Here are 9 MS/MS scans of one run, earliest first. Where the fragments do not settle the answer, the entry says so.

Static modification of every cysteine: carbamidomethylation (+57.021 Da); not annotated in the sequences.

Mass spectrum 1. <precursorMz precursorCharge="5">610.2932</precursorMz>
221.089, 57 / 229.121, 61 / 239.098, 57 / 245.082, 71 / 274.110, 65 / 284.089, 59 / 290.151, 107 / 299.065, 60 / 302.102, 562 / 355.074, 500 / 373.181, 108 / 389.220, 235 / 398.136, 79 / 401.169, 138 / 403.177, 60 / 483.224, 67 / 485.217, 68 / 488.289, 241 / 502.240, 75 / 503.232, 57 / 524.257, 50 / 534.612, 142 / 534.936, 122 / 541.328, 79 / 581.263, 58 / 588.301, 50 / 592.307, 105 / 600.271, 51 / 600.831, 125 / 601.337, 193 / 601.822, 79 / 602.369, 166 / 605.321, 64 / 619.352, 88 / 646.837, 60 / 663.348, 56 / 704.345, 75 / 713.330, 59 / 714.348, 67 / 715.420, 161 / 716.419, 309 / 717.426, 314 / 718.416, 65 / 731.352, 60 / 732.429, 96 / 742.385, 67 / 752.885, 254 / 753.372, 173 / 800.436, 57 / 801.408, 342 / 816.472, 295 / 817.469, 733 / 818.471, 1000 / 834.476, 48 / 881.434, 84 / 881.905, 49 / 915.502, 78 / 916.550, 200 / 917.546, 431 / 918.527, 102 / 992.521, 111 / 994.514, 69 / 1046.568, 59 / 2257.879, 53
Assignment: GAPETLHSMFSQCPPDYHHIHTEISR, strong
Backbone bonds with an ion: 7 of 25
Assignments: 502.240 (y12³⁺) | 588.301 (y5-NH3) | 605.321 (y5) | 646.837 (y10²⁺) | 704.345 (y11²⁺) | 742.385 (y6) | 801.408 (y13²⁺) | 992.521 (y8)

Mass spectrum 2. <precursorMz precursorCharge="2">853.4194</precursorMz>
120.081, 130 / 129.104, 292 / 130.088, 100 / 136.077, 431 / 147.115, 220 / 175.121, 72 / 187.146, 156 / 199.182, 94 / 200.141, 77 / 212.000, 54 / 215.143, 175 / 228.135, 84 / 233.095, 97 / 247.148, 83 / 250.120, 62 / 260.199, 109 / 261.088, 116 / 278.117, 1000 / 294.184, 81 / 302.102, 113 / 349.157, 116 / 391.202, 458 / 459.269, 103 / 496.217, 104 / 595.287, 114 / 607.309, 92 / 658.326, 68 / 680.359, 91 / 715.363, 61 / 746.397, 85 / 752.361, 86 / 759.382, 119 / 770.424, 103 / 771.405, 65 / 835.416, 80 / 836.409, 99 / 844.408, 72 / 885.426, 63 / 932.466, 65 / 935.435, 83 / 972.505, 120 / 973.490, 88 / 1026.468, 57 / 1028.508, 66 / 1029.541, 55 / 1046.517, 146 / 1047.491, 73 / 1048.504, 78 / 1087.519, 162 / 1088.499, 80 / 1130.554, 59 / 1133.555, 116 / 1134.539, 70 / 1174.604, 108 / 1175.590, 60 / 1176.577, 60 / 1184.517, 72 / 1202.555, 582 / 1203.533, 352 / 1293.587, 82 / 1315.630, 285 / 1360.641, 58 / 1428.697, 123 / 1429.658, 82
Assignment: MASEIEDHIYQELK, strong
Backbone bonds with an ion: 5 of 13
Assignments: 129.104 (y1-H2O) | 130.088 (y1-NH3) | 136.077 (Y immonium) | 147.115 (y1) | 260.199 (y2) | 680.359 (y5) | 752.361 (y12²⁺) | 844.408 (precursor-H2O²⁺) | 1026.468 (b9) | 1028.508 (y8-NH3) | 1174.604 (y9)

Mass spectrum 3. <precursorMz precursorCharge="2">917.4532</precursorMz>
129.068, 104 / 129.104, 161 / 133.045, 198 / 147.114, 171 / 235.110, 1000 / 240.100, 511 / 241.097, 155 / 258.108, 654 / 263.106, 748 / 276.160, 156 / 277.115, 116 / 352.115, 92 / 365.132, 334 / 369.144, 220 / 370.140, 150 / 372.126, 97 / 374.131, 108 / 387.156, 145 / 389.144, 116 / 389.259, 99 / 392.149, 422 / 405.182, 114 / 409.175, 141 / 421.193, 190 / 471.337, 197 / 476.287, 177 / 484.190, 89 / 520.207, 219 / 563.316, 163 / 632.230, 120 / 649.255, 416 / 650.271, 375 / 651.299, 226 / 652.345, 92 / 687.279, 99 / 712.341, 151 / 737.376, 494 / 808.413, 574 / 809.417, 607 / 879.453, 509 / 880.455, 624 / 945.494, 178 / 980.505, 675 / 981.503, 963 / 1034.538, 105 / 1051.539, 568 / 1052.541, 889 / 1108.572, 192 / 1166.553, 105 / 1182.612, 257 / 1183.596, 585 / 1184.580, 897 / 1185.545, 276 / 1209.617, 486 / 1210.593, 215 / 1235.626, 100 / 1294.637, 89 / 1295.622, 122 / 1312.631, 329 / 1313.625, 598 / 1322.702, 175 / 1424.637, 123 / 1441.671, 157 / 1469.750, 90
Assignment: GFCFITYTDEEPVKK, strong
Backbone bonds with an ion: 7 of 14
Assignments: 129.104 (y1-H2O) | 133.045 (C(cam) immonium) | 147.114 (y1) | 365.132 (b3) | 471.337 (y4) | 945.494 (y8) | 1108.572 (y9) | 1209.617 (y10) | 1322.702 (y11) | 1469.750 (y12)

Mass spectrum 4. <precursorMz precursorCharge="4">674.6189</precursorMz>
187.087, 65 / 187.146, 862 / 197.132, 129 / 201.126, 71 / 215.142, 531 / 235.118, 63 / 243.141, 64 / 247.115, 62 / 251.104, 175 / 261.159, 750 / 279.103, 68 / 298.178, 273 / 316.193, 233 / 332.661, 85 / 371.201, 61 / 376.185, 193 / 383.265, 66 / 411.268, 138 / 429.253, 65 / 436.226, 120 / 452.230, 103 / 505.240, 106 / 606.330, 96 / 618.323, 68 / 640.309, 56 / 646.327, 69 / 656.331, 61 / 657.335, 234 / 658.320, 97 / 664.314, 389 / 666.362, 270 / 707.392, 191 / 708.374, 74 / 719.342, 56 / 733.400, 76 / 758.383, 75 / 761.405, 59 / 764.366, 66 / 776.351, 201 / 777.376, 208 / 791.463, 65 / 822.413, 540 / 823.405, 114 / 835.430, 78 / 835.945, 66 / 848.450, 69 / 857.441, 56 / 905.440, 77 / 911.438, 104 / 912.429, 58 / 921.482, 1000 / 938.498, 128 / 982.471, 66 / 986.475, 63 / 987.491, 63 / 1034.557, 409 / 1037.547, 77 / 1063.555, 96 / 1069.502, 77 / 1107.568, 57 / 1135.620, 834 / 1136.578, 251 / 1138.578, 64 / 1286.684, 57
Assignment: RPSTSQTVSTPAPVPVIESTEAIEAK, weak
Assignments: 201.126 (y2-NH3) | 640.309 (b6-NH3) | 657.335 (b6) | 733.400 (y14-NH3²⁺) | 758.383 (b7) | 761.405 (y7) | 848.450 (y8) | 857.441 (b8) | 1286.684 (y12)

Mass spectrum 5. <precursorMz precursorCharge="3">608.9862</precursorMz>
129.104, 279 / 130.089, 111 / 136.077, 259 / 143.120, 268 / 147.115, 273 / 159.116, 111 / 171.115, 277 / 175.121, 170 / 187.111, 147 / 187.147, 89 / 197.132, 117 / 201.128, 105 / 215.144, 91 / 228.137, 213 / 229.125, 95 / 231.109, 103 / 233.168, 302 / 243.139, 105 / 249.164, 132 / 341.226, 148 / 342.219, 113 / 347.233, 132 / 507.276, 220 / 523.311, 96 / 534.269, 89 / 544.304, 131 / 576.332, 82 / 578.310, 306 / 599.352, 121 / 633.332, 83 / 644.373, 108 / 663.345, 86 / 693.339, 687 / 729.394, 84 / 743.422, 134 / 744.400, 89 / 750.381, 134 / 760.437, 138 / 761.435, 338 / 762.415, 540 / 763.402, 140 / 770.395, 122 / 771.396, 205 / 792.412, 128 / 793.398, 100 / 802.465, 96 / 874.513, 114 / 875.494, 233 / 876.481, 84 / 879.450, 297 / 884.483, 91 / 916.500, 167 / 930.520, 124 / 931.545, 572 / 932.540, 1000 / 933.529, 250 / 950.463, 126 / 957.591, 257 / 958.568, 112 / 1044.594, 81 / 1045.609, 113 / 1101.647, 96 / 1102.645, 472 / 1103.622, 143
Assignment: LYQEVEIASVDAFQGR, strong
Backbone bonds with an ion: 8 of 15
Assignments: 136.077 (Y immonium) | 175.121 (y1) | 249.164 (a2) | 507.276 (y4) | 534.269 (b4) | 578.310 (y5) | 633.332 (b5) | 693.339 (y6) | 792.412 (y7) | 879.450 (y8)

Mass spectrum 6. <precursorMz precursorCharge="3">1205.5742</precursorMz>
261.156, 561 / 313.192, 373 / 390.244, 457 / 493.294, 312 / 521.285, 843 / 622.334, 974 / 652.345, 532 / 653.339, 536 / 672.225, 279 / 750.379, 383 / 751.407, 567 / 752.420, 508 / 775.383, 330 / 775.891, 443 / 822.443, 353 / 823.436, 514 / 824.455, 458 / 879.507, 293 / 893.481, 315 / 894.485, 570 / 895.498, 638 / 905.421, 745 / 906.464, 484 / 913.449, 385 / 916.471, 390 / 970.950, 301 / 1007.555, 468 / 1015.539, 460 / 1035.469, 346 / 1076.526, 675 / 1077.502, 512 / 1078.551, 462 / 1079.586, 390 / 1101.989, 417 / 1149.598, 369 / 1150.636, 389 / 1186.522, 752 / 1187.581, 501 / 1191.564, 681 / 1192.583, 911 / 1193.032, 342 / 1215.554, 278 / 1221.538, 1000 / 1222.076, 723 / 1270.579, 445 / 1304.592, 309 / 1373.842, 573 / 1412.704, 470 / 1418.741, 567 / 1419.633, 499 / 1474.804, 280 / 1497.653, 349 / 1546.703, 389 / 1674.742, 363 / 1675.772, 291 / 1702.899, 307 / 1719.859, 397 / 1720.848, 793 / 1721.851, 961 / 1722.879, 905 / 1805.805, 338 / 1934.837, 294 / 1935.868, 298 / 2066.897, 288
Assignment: AVAAAHTFFVGNPEHMEMQQNLDYYQTMSGVK, strong
Backbone bonds with an ion: 14 of 31
Assignments: 313.192 (b4) | 493.294 (a6) | 521.285 (b6) | 622.334 (b7) | 750.379 (y7) | 775.383 (b15²⁺) | 775.891 (b15²⁺ isotope) | 905.421 (b17²⁺) | 913.449 (y8) | 916.471 (b9) | 970.950 (b18²⁺) | 1015.539 (b10) | 1076.526 (y9) | 1101.989 (y18²⁺) | 1412.704 (b14) | 1546.703 (y13) | 1805.805 (y15) | 1934.837 (y16)

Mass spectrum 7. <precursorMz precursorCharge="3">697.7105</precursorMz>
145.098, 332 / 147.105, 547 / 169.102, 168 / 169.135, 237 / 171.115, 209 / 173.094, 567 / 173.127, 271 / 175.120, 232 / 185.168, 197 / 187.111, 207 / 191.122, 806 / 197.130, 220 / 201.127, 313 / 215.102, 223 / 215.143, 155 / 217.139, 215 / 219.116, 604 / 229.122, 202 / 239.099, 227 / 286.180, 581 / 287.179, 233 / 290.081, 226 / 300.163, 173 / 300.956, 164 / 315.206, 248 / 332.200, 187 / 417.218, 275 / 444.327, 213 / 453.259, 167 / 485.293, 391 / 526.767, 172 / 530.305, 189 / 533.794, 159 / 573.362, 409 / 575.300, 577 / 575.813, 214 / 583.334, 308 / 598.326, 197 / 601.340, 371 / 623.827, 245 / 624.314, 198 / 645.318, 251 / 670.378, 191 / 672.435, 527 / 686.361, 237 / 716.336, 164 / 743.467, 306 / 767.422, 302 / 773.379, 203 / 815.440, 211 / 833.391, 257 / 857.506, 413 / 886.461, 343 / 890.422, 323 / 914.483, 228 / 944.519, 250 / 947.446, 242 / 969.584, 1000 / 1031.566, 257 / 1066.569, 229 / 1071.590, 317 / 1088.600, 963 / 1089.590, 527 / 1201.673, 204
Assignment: TALMLACEIGSSNAVEALIK, very strong
Backbone bonds with an ion: 13 of 19
Assignments: 145.098 (a2) | 173.094 (b2) | 286.180 (b3) | 287.179 (y5²⁺) | 417.218 (b4) | 444.327 (y4) | 530.305 (b5) | 573.362 (y5) | 583.334 (b6-H2O) | 601.340 (b6) | 672.435 (y6) | 743.467 (y7) | 857.506 (y8) | 890.422 (b8) | 1031.566 (y10) | 1088.600 (y11) | 1201.673 (y12)

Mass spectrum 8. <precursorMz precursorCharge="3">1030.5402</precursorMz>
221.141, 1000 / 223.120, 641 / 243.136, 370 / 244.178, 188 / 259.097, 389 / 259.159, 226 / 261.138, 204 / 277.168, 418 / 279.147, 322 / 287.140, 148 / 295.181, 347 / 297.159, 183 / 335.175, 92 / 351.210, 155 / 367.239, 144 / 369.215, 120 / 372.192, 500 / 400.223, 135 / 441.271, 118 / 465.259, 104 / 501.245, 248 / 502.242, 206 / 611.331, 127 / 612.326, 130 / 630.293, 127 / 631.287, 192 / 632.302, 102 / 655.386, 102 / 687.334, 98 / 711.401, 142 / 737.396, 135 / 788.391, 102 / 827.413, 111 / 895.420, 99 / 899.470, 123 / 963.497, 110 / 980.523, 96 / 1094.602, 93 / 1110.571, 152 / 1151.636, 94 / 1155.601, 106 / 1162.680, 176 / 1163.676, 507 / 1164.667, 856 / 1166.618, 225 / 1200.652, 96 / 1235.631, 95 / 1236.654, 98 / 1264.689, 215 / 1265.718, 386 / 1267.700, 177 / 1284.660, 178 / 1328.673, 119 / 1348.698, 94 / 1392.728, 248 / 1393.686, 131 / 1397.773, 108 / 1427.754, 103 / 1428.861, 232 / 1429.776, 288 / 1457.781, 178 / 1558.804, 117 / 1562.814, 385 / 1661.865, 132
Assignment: NPFQEAIVFVVGGGNYIEYQNLVDYIK, weak
Assignments: 261.138 (y4-NH3²⁺) | 899.470 (b8) | 1155.601 (y9) | 1284.660 (y10)

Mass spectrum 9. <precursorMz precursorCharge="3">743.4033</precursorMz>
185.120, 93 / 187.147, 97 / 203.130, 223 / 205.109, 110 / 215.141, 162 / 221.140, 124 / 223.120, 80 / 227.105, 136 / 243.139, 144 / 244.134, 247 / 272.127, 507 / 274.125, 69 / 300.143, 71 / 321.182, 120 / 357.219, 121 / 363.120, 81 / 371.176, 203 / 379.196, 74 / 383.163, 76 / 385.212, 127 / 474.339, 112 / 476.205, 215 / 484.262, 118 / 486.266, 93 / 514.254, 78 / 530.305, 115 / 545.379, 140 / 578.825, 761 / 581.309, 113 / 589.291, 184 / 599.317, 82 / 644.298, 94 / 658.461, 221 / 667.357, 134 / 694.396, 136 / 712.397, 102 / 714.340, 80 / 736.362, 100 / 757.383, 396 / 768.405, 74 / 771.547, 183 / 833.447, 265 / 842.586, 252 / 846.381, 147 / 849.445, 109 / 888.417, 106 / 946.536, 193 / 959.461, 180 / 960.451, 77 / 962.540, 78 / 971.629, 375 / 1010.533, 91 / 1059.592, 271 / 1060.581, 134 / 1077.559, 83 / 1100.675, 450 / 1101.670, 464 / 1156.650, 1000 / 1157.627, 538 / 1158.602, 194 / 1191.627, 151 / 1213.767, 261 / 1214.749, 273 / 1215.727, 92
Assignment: ICMAIPAMAIPPLIMDTLEK, very strong
Backbone bonds with an ion: 11 of 19
Assignments: 274.125 (b2) | 300.143 (int(PAM)) | 363.120 (int(CMA)) | 371.176 (int(PAMA)) | 476.205 (b4) | 484.262 (int(PAMAI)) | 530.305 (y9²⁺) | 578.825 (y10²⁺) | 589.291 (b5) | 667.357 (int(PPLIMD)) | 736.362 (y6) | 757.383 (b7) | 849.445 (y7) | 888.417 (b8) | 959.461 (b9) | 962.540 (y8) | 1059.592 (y9) | 1156.650 (y10)

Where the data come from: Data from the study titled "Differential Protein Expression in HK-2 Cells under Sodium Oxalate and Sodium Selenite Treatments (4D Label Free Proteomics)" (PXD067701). The sample material stems from Homo sapiens. Sample details: strain: HK-2; material: cells; treatment: sodium oxalate. The digestion used trypsin. For these measurements the instrument was Q Exactive and fragmentation was done by HCD.